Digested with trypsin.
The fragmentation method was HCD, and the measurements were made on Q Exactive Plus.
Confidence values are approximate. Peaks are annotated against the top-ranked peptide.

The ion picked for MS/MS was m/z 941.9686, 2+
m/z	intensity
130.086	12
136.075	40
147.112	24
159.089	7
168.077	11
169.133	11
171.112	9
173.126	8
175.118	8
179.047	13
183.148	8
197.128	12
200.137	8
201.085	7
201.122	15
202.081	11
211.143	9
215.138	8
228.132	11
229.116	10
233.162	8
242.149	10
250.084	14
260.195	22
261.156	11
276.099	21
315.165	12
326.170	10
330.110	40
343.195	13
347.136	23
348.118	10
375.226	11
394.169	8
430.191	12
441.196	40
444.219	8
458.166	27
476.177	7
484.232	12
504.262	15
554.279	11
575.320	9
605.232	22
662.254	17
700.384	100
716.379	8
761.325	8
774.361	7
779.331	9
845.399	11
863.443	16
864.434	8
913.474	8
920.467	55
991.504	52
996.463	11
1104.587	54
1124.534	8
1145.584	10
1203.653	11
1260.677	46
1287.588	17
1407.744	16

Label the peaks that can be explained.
[(130.086, "y1-NH3"), (136.075, "imm(Y)"), (147.112, "y1"), (169.133, "internal PV-CO"), (197.128, "internal PV"), (201.085, "b2"), (201.122, "internal VE-CO"), (229.116, "internal VE"), (242.149, "internal LAG"), (260.195, "y2"), (276.099, "internal M[Oxidation]Q"), (326.170, "internal PVE"), (330.110, "b3-H2O"), (347.136, "internal AM[Oxidation]Q"), (348.118, "b3"), (375.226, "y3"), (441.196, "internal PVED"), (458.166, "b4-H2O"), (476.177, "b4"), (504.262, "y4"), (554.279, "internal PVEDI"), (605.232, "b5-H2O"), (662.254, "b6-H2O"), (700.384, "y6"), (761.325, "b7-H2O"), (779.331, "b7"), (863.443, "y7"), (920.467, "y8"), (991.504, "y9"), (1104.587, "y10"), (1203.653, "y11"), (1260.677, "y12"), (1407.744, "y13")]

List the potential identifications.
1. EAM[Oxidation]QFGVLAGYPVEDIK	very high, 99%

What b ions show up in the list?
b2, b3, b4 and b7.